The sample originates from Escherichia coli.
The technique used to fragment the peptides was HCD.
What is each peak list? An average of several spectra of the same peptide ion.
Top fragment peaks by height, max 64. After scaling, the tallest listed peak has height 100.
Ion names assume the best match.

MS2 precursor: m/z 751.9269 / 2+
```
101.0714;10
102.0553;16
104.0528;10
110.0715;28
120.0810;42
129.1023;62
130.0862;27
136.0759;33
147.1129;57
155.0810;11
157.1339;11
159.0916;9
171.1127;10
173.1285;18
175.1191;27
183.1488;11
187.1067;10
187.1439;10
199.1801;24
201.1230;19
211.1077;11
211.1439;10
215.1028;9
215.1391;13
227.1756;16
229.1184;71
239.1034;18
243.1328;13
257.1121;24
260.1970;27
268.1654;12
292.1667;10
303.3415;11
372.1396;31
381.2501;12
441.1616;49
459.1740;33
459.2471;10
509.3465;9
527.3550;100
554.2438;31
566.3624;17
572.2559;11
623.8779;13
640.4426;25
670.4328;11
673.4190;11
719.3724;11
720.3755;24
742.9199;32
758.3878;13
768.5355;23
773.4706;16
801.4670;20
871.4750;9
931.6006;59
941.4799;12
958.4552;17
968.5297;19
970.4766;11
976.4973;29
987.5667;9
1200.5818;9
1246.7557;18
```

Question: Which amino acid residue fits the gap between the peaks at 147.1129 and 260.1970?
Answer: Difference 113.0841, in line with leucine or isoleucine (L/I) (residue mass 113.0841).

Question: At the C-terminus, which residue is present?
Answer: The residue is lysine (K).

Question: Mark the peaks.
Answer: [(527.36, "y5"), (229.12, "a2"), (129.10, "y1-H2O"), (931.60, "y8"), (147.11, "y1"), (441.16, "b4-H2O"), (136.08, "imm(Y)"), (459.17, "b4"), (742.92, "precursor-H2O++"), (372.14, "b3"), (554.24, "b5-H2O"), (976.50, "b8"), (130.09, "y1-NH3"), (260.20, "y2"), (640.44, "y6"), (257.11, "b2"), (199.18, "int(LL-CO)"), (768.54, "y7"), (201.12, "int(SI)"), (1246.76, "y11"), (173.13, "int(SI-CO)"), (239.10, "b2-H2O"), (566.36, "y10++"), (227.18, "int(LL)"), (623.88, "y11++"), (268.17, "int(IPG)"), (381.25, "int(IPGL)"), (572.26, "b5"), (183.15, "int(IP-CO)"), (673.42, "y12++"), (155.08, "int(PG)"), (187.11, "int(VD-CO)"), (211.14, "int(IP)"), (292.17, "int(YK)"), (171.11, "int(GL)"), (215.10, "int(VD)")]

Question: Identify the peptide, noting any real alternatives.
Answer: (ac)-DVDSIYKIPGLLK 0.99

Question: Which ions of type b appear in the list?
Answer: b2, b3, b4, b5 and b8.

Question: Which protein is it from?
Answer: CTP synthase (pyrG, P0A7E5), residues 240 to 252.

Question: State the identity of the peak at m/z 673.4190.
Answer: m/z 673.4190 = y12++; the last 12 residues (VDSIYKIPGLLK), charge 2+.